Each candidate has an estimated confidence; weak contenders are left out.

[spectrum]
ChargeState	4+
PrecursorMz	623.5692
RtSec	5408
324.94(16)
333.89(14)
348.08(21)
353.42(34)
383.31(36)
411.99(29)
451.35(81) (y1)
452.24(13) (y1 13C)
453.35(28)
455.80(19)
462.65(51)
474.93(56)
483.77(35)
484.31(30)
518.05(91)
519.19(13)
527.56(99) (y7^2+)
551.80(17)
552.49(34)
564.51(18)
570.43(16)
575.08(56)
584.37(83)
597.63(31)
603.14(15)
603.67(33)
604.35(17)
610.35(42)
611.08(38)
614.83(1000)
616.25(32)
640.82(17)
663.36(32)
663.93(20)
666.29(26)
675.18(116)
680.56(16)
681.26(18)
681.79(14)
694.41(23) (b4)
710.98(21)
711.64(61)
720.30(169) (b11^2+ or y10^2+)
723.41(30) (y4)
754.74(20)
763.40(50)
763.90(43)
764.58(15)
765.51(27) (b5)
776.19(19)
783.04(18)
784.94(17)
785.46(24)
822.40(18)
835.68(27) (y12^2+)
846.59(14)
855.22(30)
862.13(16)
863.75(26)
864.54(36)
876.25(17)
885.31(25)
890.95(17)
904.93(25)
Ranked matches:
* (+304.21)-SC(+57.02)AAAGTEC(+57.02)LISGWGNTK(+304.21) (prob. 99%)
Modifications: a TMTpro tag on the N-terminus, carbamidomethylation on C2, carbamidomethylation on C9 and a TMTpro tag on K18 | Elemental formula: C93[13C]14H173N25[15N]4O34S2 | Theoretical neutral mass: 2490.2492 Da | Bonds covered: 6 of 17 | Source protein: Trypsin (P00761) | Location: 116-133 | Neutral mass: 2490.248 Da | Order not shown by the fragments: S1-A4, T7-I11, S12-W14, G15-T17

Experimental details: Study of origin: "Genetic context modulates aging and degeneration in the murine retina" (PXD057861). Sample species: Mus musculus. Sample details: material: retina; mixed conditions: nine mouse strains at 4, 12 and 18 months, both sexes, plus pooled carrier channel. The digestion used trypsin. Instrument = Orbitrap Eclipse; fragmentation = CID. The fragment scans are low resolution (about ±0.5 m/z).